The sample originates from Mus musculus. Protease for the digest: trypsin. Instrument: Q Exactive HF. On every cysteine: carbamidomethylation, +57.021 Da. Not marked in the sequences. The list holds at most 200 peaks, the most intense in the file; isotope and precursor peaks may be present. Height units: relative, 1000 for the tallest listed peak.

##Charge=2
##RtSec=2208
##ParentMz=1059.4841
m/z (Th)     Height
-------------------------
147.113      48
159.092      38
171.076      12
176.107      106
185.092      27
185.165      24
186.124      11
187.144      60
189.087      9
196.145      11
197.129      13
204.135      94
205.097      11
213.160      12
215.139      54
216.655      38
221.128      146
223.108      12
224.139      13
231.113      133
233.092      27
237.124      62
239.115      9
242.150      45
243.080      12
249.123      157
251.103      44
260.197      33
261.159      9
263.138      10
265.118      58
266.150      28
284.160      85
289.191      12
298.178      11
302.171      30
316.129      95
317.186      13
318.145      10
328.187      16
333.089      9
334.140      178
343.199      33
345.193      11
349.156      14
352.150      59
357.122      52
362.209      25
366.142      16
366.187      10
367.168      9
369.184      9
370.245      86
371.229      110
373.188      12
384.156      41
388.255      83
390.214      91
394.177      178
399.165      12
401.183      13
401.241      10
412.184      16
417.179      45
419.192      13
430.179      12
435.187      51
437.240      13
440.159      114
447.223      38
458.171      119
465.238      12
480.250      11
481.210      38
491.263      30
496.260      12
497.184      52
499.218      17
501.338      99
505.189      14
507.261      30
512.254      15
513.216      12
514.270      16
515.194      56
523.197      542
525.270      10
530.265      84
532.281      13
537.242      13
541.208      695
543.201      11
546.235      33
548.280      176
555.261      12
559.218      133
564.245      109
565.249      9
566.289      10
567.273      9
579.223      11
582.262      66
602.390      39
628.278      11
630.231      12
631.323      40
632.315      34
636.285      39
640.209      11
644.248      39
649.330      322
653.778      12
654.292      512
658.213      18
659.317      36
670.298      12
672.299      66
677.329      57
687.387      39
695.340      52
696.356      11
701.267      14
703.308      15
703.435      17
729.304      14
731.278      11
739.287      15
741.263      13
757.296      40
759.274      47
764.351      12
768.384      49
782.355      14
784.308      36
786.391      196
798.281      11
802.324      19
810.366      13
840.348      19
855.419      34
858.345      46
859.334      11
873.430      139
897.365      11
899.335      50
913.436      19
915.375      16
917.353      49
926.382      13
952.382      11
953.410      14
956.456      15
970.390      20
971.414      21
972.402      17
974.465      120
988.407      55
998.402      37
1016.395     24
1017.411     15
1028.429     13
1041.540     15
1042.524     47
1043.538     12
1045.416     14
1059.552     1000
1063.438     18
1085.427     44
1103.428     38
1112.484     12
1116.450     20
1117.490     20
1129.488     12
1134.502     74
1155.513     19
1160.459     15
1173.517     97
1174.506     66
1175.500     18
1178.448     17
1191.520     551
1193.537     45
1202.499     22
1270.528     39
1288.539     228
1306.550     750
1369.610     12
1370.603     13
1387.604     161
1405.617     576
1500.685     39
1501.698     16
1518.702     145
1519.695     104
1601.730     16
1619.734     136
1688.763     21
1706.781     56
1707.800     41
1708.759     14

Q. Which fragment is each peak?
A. 147.113 is y1; 204.135 is y2; 390.214 is y3; 491.263 is y4; 548.280 is y5; 649.330 is y6; 786.391 is y7; 873.430 is y8; 974.465 is y9; 1134.502 is y10; 1191.520 is y11; 1306.550 is y12; 653.778 is y12²⁺; 1405.617 is y13; 703.308 is y13²⁺; 1518.702 is y14; 1706.781 is y16; 249.123 is b2; 412.184 is b3; 499.218 is b4; 186.124 is y2-H2O; 373.188 is y3-NH3; 631.323 is y6-H2O; 768.384 is y7-H2O; 855.419 is y8-H2O; 956.456 is y9-H2O; 1173.517 is y11-H2O; 1288.539 is y12-H2O; 1387.604 is y13-H2O; 1500.685 is y14-H2O; 1601.730 is y15-H2O; 1688.763 is y16-H2O; 231.113 is b2-H2O; 394.177 is b3-H2O; 481.210 is b4-H2O; 582.262 is b5-H2O; 695.340 is b6-H2O; 221.128 is a2; 171.076 is int(ST-H2O); 185.165 is int(LV-CO); 187.144 is int(TL-CO); 189.087 is int(ST); 197.129 is int(TL-H2O); 213.160 is int(LV); 215.139 is int(TL); 223.108 is int(YS-CO); 233.092 is int(YS-H2O); 237.124 is int(TY-CO); 239.115 is int(HT); 251.103 is int(YS); 265.118 is int(TY); 284.160 is int(STL-H2O); 302.171 is int(STL); 328.187 is int(LVD); 333.089 is int(DGC); 334.140 is int(TYS-H2O); 352.150 is int(TYS); 401.241 is int(STLV); 465.238 is int(YSTL); 159.092 is W immonium; 1501.698 is y14-H2O isotope; 1519.695 is y14 isotope

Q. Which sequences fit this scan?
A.
  FTYSTLVDGCTSHTGTWGK (prob. 0.99)

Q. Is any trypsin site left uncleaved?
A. Missed cleavages: none.

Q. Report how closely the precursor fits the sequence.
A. Error +0.6 ppm vs. calculated m/z 1059.4835.